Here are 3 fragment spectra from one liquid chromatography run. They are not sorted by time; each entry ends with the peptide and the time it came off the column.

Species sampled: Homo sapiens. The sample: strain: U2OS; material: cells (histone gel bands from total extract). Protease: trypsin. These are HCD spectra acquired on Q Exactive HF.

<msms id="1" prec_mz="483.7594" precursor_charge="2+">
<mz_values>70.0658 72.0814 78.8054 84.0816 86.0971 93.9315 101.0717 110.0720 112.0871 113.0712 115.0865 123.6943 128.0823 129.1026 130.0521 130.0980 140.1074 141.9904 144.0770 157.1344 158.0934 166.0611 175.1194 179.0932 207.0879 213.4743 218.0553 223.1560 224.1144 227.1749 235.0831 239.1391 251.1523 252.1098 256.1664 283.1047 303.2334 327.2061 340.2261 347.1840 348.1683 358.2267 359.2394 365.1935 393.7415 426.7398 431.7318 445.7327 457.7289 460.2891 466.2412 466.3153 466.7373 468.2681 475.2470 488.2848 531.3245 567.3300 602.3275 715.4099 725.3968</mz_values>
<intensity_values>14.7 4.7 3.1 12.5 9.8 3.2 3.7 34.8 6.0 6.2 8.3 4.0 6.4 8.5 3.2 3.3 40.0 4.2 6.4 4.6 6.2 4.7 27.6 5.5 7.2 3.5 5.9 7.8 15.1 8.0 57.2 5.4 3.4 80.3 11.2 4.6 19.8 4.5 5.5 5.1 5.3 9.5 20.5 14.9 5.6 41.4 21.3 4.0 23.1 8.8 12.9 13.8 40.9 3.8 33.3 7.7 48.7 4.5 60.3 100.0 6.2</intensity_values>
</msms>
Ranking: {"NHLNEK[+56.0262]R": "fairly high"}
Fragment matches: y1 (175.1194), y2 (359.2394), y3 (488.2848), y4 (602.3275), y5 (715.4099), y6^2 (426.7398), b2 (252.1098), b3 (365.1935), y1-17 (158.0934), b2-17 (235.0831), b3-18 (347.1840), b3-17 (348.1683), a2 (224.1144), parent-17^2 (475.2470), internal HL-28 (223.1560), internal HL (251.1523), imm. L/I (86.0971), imm. H (110.0720), imm. R-17 (112.0871)
Retention time: 27.7 min

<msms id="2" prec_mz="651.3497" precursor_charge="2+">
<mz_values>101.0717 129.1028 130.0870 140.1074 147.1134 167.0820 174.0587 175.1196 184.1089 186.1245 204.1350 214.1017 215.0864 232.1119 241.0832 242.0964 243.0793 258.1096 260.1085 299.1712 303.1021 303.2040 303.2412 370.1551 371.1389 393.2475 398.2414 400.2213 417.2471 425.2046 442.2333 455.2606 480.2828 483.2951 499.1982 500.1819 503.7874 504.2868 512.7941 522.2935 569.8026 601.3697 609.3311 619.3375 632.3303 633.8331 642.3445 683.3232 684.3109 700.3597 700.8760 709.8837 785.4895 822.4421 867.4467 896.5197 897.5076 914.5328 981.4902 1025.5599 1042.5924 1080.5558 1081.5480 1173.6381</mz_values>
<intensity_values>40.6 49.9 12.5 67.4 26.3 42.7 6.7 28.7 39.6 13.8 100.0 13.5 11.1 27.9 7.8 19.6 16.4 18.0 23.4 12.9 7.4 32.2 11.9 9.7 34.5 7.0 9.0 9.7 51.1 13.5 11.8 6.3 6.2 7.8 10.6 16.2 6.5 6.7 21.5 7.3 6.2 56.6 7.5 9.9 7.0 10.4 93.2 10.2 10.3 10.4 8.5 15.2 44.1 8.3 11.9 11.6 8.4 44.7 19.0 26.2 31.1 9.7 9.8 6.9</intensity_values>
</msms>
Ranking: {"QMQEK[+56.0262]K[+56.0262]NVGK": "fairly high"}
Fragment matches: y1 (147.1134), y2 (204.1350), y3 (303.2040), y4 (417.2471), y5 (601.3697), y6 (785.4895), y6^2 (393.2475), y7 (914.5328), y8 (1042.5924), y9 (1173.6381), b2 (260.1085), y1-18 (129.1028), y1-17 (130.0870), y2-18 (186.1245), y4-17 (400.2213), y7-18 (896.5197), y7-17 (897.5076), y8-17 (1025.5599), y8-18^2 (512.7941), b2-18 (242.0964), b2-17 (243.0793), b3-18 (370.1551), b3-17 (371.1389), b4-18 (499.1982), b4-17 (500.1819), b5-18 (683.3232), b5-17 (684.3109), b6-18 (867.4467), b7-18 (981.4902), b8-18 (1080.5558), b8-17 (1081.5480), a1 (101.0717), a2 (232.1119), parent-18^2 (642.3445), internal QE (258.1096), internal K[+56.0262]N (299.1712), internal K[+56.0262]NV (398.2414), internal QEK[+56.0262] (442.2333), internal K[+56.0262]NVG (455.2606), internal K[+56.0262]K[+56.0262]N (483.2951)
Retention time: 36.7 min

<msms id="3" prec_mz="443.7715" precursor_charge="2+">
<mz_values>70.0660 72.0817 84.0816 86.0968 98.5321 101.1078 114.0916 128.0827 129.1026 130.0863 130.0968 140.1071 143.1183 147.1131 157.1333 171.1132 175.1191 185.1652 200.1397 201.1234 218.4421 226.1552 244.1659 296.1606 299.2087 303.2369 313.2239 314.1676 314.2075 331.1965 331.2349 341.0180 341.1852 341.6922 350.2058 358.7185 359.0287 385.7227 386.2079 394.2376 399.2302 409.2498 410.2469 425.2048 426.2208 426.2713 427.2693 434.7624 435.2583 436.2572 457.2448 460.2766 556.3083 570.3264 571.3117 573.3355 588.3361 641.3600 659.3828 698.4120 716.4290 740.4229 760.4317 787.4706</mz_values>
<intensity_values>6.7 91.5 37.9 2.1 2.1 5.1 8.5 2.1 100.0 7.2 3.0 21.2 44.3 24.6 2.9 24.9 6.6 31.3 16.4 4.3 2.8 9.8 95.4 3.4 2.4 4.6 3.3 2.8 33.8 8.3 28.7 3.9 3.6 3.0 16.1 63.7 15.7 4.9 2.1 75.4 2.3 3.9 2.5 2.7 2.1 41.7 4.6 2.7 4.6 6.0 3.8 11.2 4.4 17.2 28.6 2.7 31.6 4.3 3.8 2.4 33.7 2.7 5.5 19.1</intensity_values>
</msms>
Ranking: {"VAKQEK[+56.0262]K": "fairly high"}
Fragment matches: y1 (147.1131), y2 (331.2349), y3 (460.2766), y4 (588.3361), y5 (716.4290), y5^2 (358.7185), y6 (787.4706), y6^2 (394.2376), b2 (171.1132), b3 (299.2087), b4 (427.2693), b5 (556.3083), y1-18 (129.1026), y1-17 (130.0863), y2-18 (313.2239), y2-17 (314.2075), y4-18 (570.3264), y4-17 (571.3117), y5-17^2 (350.2058), y6-17^2 (385.7227), a2 (143.1183), parent-18^2 (434.7624), parent-17^2 (435.2583), internal AK (200.1397), internal AKQE (457.2448), imm. V (72.0817), imm. K-17 (84.0816), imm. K (101.1078)
Retention time: 23.1 min